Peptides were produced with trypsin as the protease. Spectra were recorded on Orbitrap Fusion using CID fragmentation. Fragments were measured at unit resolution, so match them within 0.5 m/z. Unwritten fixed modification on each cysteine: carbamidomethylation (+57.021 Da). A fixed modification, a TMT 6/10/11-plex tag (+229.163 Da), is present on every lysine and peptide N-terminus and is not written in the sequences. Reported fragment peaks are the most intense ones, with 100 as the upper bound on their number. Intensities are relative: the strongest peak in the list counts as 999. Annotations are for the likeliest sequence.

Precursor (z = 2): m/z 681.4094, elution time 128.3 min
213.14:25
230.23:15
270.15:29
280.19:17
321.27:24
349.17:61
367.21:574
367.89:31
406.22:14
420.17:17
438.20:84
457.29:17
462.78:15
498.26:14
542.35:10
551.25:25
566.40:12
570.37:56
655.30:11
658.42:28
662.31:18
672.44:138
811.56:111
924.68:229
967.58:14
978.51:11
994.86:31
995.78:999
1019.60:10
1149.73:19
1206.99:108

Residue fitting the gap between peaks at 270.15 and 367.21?
Difference 97.06, in line with proline (P) (residue mass 97.05).

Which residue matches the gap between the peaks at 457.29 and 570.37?
The gap comes to 113.08. The residue that fits is leucine or isoleucine (L/I), residue mass 113.08.

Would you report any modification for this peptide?
None to report.

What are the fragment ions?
[(213.14, "y2"), (270.15, "y3"), (367.21, "y4"), (438.20, "y5"), (551.25, "y6"), (457.29, "b2"), (570.37, "b3"), (811.56, "b5"), (924.68, "b6"), (995.78, "b7"), (1149.73, "b9"), (349.17, "y4-H2O"), (672.44, "prec-H2O 2+")]

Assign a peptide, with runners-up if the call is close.
LNLLQLAPGGH
Probability: 0.99

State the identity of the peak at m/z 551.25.
m/z 551.25 corresponds to y6, i.e. the last 6 residues (LAPGGH), charge 1+.

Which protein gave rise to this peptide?
60S ribosomal protein L4-B (PAPYR_3199, A0ABQ8UQ40), residues 821 to 831.

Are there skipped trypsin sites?
No missed cleavages.

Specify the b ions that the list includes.
b2, b3, b5, b6, b7 and b9.